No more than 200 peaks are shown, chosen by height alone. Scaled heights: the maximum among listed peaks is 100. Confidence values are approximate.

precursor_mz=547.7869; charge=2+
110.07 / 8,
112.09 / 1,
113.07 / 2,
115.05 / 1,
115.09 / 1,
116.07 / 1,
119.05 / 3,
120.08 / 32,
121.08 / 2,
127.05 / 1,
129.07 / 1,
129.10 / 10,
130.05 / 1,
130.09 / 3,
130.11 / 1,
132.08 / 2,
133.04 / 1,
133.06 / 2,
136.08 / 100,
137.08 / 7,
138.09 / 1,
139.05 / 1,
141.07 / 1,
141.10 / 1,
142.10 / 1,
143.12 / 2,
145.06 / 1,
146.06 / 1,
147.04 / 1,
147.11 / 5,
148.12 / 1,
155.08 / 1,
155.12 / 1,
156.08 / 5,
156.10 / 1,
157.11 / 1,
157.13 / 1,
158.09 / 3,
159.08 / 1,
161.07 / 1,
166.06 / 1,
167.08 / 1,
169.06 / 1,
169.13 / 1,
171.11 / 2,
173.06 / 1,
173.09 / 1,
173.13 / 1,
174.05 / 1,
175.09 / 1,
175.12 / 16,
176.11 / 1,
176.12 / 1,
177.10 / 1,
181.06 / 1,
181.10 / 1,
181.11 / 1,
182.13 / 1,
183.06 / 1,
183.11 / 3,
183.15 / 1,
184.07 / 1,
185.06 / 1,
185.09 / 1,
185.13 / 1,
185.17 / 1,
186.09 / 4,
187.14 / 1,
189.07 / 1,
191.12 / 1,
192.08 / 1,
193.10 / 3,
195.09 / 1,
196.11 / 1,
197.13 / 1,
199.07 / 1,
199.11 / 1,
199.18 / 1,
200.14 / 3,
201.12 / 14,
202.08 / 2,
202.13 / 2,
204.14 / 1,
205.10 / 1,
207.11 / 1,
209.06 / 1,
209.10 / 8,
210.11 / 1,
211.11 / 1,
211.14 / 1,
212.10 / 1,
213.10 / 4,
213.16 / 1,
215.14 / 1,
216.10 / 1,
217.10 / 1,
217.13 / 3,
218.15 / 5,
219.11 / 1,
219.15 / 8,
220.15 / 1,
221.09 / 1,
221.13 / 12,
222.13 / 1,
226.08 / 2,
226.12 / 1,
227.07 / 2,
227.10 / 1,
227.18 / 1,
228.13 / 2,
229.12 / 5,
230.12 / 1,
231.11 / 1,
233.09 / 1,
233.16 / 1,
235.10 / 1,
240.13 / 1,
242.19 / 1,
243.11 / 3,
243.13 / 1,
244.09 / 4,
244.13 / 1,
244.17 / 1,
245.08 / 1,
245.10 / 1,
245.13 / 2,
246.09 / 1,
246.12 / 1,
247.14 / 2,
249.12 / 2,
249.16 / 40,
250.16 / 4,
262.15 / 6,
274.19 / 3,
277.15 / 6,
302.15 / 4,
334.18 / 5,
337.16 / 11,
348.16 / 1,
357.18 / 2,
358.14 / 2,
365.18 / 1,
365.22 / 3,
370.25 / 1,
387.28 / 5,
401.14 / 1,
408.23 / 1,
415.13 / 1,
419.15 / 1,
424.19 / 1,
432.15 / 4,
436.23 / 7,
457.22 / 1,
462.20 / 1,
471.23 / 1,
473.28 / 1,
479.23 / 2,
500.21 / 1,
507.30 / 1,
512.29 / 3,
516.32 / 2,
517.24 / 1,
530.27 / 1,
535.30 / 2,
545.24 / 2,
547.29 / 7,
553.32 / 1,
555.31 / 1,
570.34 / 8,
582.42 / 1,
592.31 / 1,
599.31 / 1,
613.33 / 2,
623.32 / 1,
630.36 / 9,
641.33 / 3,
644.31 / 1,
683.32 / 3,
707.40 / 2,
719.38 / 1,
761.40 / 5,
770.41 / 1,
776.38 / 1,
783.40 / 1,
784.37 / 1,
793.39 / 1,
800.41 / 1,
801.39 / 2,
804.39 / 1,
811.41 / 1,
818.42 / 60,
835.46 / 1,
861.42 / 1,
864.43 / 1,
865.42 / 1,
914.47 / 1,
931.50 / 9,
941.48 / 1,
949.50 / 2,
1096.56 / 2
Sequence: YLGMNEIVR
P(correct): 0.99
Calculated mass: 1093.5590 Da | Precursor mass error: +0.2 ppm | Bonds covered: 8 of 8 | Neutral mass: 1093.559 Da | Order not shown by the fragments: none
Explained peaks: 175.12 y1, 274.19 y2, 387.28 y3, 516.32 y4, 630.36 y5, 761.40 y6, 818.42 y7, 931.50 y8, 277.15 b2, 334.18 b3, 157.11 y1-H2O, 158.09 y1-NH3, 370.25 y3-NH3, 613.33 y5-NH3, 800.41 y7-H2O, 801.39 y7-NH3, 249.16 a2, 143.12 LG-CO internal, 161.07 GM-CO internal, 171.11 LG internal, 185.17 IV-CO internal, 189.07 GM internal, 213.16 IV internal, 215.14 EI-CO internal, 216.10 NE-CO internal, 226.08 NE-H2O internal, 243.13 EI internal, 244.09 NE internal, 246.09 MN internal, 302.15 LGM internal, 357.18 NEI internal, 432.15 GMNE internal, 112.09 immonium R-NH3, 136.08 immonium Y, 137.08 immonium Y isotope, 176.12 y1 isotope, 250.16 a2 isotope

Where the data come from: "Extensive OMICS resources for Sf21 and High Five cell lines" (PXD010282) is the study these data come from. Organisms in this study: Spodoptera frugiperda and Trichoplusia ni. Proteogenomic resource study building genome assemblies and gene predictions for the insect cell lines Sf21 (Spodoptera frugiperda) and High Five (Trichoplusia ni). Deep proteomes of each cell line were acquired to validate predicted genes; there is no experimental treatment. Sample conditions: strain: Sf21; material: cells; extract: tryptic peptides, high pH reversed-phase prefractionated; method: MaxQuant Andromeda peak list, HCD FTMS. Protease: trypsin. Fragment m/z values are singly charged equivalents where a charge could be assigned, and as recorded otherwise.